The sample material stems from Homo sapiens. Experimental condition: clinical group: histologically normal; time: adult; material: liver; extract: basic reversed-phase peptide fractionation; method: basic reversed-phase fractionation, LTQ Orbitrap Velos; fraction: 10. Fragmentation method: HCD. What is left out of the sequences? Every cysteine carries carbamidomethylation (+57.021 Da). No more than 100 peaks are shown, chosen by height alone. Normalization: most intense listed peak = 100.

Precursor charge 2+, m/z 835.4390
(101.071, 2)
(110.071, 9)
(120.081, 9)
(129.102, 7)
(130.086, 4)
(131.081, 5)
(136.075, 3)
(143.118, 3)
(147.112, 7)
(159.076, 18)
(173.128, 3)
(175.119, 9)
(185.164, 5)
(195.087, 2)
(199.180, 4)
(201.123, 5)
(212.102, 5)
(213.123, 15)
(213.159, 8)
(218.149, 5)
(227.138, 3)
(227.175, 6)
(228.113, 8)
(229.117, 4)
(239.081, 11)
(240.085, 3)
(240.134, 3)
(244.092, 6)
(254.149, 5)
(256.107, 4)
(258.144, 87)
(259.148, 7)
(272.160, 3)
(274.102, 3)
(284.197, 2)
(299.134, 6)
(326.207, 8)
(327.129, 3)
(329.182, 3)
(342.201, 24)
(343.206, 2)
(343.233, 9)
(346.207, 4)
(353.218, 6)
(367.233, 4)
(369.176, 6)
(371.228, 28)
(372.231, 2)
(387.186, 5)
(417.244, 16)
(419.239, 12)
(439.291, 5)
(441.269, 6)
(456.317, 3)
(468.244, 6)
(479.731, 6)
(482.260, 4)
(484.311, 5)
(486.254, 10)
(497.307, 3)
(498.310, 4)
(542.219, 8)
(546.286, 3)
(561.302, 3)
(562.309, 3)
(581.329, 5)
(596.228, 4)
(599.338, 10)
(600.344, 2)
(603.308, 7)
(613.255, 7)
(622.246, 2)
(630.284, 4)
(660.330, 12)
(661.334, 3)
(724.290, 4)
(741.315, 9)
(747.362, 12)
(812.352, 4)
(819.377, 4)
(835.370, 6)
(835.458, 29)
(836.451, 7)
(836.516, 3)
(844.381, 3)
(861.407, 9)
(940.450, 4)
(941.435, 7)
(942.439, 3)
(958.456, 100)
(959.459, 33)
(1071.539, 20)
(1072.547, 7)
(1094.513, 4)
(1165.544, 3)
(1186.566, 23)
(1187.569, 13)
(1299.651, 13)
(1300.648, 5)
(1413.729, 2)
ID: SAVLLDLPNSGGEAQAK - 99%
PTMs: none
Matched intensity: 70%
Bonds covered: 15 of 16
Source protein: 3-hydroxyacyl-CoA dehydrogenase type-2 (HSD17B10, Q99714)
Residues: 36-52
Organism: Homo sapiens
Measured neutral mass: 1668.863 Da
Marked peaks: 147.112 -> y1, 218.149 -> y2, 346.207 -> y3, 417.244 -> y4, 546.286 -> y5, 603.308 -> y6, 660.330 -> y7, 747.362 -> y8, 861.407 -> y9, 958.456 -> y10, 479.731 -> y10 2+, 1071.539 -> y11, 1186.566 -> y12, 1299.651 -> y13, 159.076 -> b2, 258.144 -> b3, 371.228 -> b4, 484.311 -> b5, 599.338 -> b6, 129.102 -> y1-H2O, 130.086 -> y1-NH3, 201.123 -> y2-NH3, 329.182 -> y3-NH3, 844.381 -> y9-NH3, 940.450 -> y10-H2O, 941.435 -> y10-NH3, 240.134 -> b3-H2O, 353.218 -> b4-H2O, 581.329 -> b6-H2O, 131.081 -> a2, 343.233 -> a4, 456.317 -> a5, 185.164 -> int(VL-CO), 199.180 -> int(LL-CO), 212.102 -> int(PN), 213.159 -> int(VL), 227.175 -> int(LL), 229.117 -> int(LD), 244.092 -> int(GGE), 284.197 -> int(AVL), 299.134 -> int(PNS), 342.201 -> int(LLD), 441.269 -> int(VLLD), 542.219 -> int(PNSGGE), 101.071 -> immonium Q, 259.148 -> b3 isotope, 343.206 -> int(LLD) isotope, 372.231 -> b4 isotope, 600.344 -> b6 isotope, 661.334 -> y7 isotope, 942.439 -> y10-NH3 isotope, 959.459 -> y10 isotope, 1072.547 -> y11 isotope, 1187.569 -> y12 isotope, 1300.648 -> y13 isotope